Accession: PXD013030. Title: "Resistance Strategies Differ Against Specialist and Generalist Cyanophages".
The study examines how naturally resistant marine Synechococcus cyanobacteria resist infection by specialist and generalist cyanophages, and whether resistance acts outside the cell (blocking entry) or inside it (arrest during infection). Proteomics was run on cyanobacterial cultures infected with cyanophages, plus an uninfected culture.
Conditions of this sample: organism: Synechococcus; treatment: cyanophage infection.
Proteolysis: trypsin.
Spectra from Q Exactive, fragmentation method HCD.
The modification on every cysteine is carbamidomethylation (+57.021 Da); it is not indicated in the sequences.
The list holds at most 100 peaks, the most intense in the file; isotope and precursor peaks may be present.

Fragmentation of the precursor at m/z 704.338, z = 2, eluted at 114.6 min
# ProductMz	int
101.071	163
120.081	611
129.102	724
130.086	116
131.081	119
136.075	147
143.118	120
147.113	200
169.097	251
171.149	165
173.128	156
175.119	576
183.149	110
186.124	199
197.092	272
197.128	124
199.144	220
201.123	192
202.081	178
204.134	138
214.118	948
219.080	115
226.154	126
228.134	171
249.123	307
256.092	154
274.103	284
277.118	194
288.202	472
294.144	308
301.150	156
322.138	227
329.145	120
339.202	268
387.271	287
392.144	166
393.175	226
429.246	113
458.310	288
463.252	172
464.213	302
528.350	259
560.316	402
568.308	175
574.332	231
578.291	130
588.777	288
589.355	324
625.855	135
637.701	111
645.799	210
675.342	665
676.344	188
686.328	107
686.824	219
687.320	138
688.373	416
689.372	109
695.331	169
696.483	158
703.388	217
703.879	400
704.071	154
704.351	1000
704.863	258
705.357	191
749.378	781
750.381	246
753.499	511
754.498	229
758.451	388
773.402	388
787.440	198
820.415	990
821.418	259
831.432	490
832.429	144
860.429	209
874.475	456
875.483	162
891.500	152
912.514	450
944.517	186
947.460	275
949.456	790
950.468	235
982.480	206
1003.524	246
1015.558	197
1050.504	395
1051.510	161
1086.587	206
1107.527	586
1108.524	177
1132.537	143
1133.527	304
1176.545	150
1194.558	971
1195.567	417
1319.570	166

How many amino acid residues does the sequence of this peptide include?
The peptide has 13 residues.

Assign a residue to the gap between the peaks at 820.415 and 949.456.
Gap of 129.041 observed, consistent with residue mass 129.043 for glutamate (E).

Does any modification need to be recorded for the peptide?
None to report.

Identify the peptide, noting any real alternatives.
VNSGTEACMAVLR
P(correct): 0.99

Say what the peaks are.
820.415: y7
1194.558: y11
214.118: b2
949.456: y8
749.378: y6
1107.527: y10
175.119: y1
288.202: y2
1195.567: y11 M+1
1050.504: y9
458.310: y4
588.777: y11-H2O 2+
387.271: y3
197.092: b2-NH3
821.418: y7 M+1
750.381: y6 M+1
950.468: y8 M+1
645.799: y12-H2O 2+
186.124: a2
1108.524: y10 M+1
695.331: precursor-H2O 2+
1051.510: y9 M+1
301.150: b3
1176.545: y11-H2O